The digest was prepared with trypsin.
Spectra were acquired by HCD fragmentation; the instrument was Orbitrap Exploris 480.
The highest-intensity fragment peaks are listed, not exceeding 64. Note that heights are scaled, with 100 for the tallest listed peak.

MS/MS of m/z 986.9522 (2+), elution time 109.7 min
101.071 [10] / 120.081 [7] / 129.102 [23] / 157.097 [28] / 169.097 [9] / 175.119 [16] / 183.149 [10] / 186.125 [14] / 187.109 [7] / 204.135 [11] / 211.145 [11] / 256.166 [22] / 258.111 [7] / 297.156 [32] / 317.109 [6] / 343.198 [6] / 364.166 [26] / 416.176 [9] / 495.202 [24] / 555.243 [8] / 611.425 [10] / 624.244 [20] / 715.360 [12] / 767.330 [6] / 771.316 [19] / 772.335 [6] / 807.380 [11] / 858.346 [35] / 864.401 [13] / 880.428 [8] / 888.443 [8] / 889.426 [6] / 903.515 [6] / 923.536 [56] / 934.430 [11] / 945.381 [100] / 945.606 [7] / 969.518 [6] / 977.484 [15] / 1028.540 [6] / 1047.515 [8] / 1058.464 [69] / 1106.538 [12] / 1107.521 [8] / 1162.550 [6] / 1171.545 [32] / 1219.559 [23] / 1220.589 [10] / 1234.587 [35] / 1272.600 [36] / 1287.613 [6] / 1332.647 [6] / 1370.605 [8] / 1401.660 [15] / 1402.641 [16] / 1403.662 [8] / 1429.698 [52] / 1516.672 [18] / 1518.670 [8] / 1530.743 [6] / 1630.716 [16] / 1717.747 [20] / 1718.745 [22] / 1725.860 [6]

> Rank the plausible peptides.
GVVSNDETLLSSFEMC[Carbamidomethyl]GK
Certainty: 0.99
Runners-up: none

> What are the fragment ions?
204.14: y2
364.17: y3
495.20: y4
624.24: y5
771.32: y6
858.35: y7
945.38: y8
1058.46: y9
1171.55: y10
1272.60: y11
1401.66: y12
1516.67: y13
1630.72: y14
1717.75: y15
157.10: b2
256.17: b3
343.20: b4
1028.54: b10
186.13: y2-H2O
187.11: y2-NH3
555.24: b6-NH3
1332.65: b13-NH3
129.10: a2
317.11: int(SND)
416.18: int(VSND)
120.08: imm F
1718.75: y15 13C